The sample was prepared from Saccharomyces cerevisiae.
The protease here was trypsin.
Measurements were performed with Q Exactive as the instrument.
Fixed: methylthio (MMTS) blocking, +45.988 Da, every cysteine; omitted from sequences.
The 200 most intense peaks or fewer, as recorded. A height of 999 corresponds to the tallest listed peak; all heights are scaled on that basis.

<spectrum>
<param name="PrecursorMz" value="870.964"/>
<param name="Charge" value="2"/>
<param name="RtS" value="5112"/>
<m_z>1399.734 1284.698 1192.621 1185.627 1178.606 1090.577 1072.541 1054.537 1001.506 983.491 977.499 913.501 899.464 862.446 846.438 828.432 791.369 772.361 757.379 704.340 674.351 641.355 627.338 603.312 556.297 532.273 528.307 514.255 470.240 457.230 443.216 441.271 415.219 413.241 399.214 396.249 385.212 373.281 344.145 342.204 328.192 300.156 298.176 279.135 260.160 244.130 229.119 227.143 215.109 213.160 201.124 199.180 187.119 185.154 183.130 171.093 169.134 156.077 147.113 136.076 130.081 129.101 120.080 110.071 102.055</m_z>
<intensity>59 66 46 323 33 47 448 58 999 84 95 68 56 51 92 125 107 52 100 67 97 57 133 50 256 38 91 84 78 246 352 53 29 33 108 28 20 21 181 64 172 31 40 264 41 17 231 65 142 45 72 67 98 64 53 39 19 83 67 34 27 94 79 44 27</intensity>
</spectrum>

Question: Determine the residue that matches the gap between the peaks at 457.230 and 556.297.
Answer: Here the gap is 99.067, a match for valine (V) with its residue mass of 99.068.

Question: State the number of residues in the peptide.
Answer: 17 residues.

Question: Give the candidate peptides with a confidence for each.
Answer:
* IDIDVLAPLSSFAATAH, probability 99%

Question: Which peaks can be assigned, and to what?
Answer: imm. H at 110.07; imm. F at 120.08; y1 at 156.08; a2 at 201.12; internal VL at 213.16; b2 at 229.12; internal AAT at 244.13; internal PLS at 298.18; b3 at 342.20; internal DID at 344.15; internal PLSS at 385.21; internal IDVL at 441.27; internal DIDV at 443.22; b4 at 457.23; y5 at 470.24; a5 at 528.31; internal PLSSF at 532.27; b5 at 556.30; internal PLSSFA at 603.31; y7 at 704.34; y8 at 791.37; precursor-17^2 at 862.45; y10-18 at 983.49; y10 at 1001.51; y11-18 at 1054.54; y11 at 1072.54; y12 at 1185.63; y13 at 1284.70; y14 at 1399.73